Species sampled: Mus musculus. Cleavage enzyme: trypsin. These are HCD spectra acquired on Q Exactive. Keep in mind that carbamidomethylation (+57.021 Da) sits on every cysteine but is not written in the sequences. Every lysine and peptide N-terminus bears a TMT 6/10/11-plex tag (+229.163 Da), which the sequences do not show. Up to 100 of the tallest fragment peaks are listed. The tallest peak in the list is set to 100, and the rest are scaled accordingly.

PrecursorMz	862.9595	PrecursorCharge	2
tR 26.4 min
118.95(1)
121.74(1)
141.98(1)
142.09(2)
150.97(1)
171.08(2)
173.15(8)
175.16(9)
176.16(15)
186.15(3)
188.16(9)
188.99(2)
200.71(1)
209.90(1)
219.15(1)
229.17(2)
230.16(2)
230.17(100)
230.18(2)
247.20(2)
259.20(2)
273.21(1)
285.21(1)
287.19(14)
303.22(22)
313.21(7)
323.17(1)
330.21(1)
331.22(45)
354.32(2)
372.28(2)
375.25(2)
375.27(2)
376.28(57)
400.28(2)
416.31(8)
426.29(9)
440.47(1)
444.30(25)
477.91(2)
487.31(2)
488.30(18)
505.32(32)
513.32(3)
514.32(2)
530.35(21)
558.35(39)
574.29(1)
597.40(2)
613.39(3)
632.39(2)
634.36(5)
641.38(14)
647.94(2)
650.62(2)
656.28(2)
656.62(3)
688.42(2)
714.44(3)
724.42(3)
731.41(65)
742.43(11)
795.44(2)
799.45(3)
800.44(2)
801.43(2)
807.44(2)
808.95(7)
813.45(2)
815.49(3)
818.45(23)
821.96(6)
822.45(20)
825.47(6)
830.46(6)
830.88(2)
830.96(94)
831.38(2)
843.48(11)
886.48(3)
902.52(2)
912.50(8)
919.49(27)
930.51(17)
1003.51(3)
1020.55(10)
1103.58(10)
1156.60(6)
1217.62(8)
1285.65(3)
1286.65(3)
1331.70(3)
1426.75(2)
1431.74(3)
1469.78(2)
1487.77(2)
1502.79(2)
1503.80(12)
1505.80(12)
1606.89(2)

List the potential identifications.
  TLNM(ox)TTSPEEK (secure, 99%)

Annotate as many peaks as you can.
cleaved tag: 230.17
a1: 303.22
b1: 331.22
y1: 376.28
a2: 416.31
b2-H2O: 426.29
b2: 444.30
y2-H2O: 487.31
y2-NH3: 488.30
y2: 505.32
a3: 530.35
b3: 558.35
y3: 634.36
b4-CH4SO: 641.38
y4: 731.41
b5-CH4SO: 742.43
y5-H2O: 800.44
y5: 818.45
parent-CH4SO²⁺: 830.96
b6-CH4SO: 843.48
y6: 919.49
b7-CH4SO: 930.51
y7-NH3: 1003.51
y7: 1020.55
y8-CH4SO: 1103.58
b9-CH4SO: 1156.60
y9-CH4SO: 1217.62
b10-CH4SO: 1285.65
b10-CH4SO+i: 1286.65

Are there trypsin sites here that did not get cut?
None were missed.

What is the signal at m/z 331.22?
m/z 331.22 = b1; the first residue (T), charge 1+.

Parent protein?
GMP synthase [glutamine-hydrolyzing] (Gmps, Q3THK7), residues 326 to 336.

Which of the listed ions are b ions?
b1, b2 and b3.